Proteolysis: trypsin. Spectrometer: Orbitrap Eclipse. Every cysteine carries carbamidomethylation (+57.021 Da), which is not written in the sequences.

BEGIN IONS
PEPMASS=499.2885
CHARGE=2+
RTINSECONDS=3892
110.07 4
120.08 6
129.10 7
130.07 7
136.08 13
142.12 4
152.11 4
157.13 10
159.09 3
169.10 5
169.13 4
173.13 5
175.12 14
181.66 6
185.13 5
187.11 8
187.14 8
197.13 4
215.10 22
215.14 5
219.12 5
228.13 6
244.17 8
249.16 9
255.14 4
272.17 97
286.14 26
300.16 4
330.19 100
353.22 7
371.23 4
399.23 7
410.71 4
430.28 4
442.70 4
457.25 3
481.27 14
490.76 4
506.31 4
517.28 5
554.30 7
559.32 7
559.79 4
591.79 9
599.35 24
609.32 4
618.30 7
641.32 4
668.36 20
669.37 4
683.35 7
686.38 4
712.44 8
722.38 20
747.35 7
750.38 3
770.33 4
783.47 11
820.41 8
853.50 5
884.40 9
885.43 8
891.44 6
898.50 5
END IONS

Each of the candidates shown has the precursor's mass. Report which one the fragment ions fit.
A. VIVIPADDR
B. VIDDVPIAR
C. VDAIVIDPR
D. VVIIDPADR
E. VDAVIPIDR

It's C: VDAIVIDPR. Matches (b and y ions) = 2 for A, 2 for B, 9 for C, 2 for D and 6 for E.

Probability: 99%
Peak identities:
175.12: y1
187.11: a2
215.10: b2
255.14: y2-NH3
272.17: y2
286.14: b3
300.16: internal-DAI
371.23: a4
399.23: b4
599.35: y5
712.44: y6
783.47: y7
898.50: y8